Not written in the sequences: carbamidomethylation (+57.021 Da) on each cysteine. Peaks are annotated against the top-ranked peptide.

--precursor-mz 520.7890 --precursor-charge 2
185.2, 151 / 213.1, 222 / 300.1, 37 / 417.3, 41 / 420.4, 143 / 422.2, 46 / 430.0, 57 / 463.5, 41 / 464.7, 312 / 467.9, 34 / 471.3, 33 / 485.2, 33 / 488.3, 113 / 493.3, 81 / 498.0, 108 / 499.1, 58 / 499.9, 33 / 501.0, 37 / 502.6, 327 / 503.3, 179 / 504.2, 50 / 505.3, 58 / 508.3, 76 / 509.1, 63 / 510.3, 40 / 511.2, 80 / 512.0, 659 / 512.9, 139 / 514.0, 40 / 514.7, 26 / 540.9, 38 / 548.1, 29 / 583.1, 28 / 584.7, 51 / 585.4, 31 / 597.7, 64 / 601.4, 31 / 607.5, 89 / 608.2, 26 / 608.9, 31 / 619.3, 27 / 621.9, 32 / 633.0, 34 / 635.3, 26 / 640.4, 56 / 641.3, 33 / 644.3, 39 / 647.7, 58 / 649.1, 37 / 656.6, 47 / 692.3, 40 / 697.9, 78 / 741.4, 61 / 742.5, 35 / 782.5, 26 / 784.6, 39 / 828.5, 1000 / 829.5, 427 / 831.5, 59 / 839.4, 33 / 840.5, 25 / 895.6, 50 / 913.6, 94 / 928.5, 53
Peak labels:
ion	m/z
y3+ +FQK	422.2
y4+ +A	493.3
y5+ +F	640.4
y6+ +T	741.4
y7+ +S	828.5
y8++ +V	464.7
b2+ +IV	213.1
b6+	619.3
b6-H2O+	601.4
a2+	185.2
precursor-H2O++	512.0
y6+ M+1	742.5
y7+ M+1	829.5
Candidate sequences:
1. IVSTFAFQK 0.99
Elemental formula: C50H77N11O13
From protein: Uncharacterized protein (CHLRE_16g657550v5, A0A2K3CTA4)
Protein positions: 312-320
Measured neutral mass: 1039.563 Da
Order not shown by the fragments: F7-K9

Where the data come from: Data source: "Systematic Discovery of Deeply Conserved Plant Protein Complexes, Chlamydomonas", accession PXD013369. The specimen is from Chlamydomonas reinhardtii. Recorded for this sample: run type: fraction series; strain: UTEX 2337 (cell wall-less); material: whole cells; extract: nuclear extract (CelLytic PN kit); method: size exclusion fractionation (BioSep-SEC-s4000), Orbitrap Fusion; fraction: 34. For digestion, trypsin was used. Fragment m/z values are accurate only to about 0.5.